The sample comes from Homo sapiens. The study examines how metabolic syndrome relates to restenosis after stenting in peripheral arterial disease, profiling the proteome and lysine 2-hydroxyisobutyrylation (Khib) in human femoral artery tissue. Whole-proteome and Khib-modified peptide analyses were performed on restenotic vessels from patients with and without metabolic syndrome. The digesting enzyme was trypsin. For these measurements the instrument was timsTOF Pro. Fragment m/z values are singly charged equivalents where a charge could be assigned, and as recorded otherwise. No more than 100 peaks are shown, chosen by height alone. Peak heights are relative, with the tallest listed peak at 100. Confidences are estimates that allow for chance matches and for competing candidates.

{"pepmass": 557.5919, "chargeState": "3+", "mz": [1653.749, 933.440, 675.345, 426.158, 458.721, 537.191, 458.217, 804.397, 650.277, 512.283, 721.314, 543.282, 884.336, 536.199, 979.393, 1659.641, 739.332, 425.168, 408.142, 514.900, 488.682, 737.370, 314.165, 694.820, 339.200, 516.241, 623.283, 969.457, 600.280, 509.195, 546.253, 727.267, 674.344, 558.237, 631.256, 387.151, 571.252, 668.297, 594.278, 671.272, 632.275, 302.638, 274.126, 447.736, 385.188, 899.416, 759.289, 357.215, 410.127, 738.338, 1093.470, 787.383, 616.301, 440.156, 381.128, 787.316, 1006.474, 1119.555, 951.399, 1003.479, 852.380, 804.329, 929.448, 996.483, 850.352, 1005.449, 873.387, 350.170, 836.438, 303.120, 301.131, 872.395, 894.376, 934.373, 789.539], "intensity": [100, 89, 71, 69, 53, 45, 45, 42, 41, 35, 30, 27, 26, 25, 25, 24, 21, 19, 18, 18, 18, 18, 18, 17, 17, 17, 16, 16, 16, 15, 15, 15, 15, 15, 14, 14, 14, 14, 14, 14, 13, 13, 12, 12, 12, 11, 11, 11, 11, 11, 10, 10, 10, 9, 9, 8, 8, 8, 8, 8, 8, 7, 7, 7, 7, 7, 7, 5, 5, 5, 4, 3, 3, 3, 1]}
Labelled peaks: 512.28 y4 | 675.35 y5 +Y | 804.40 y6 +E | 933.44 y7 +E | 426.16 b3 +QHC[Carbamidomethyl] | 738.34 b6 +QIA | 357.22 y3-H2O | 458.22 y7-H2O^2+ | 694.82 y11-NH3^2+ | 408.14 b3-H2O | 536.20 b4-H2O | 537.19 b4-NH3 | 650.28 b5-NH3 | 721.31 b6-NH3 | 850.35 b7-NH3 | 979.39 b8-NH3 | 571.25 b9-H2O^2+ | 301.13 internal-YH
Suggested sequence: QHC[Carbamidomethyl]QIAEEYHEVK
How sure: strong
Chemical formula: C71H107N21O24S
Precursor error: +1.2 ppm
Explained intensity: 42%
Protein: MAP3K7 C-terminal-like protein (MAP3K7CL, P57077)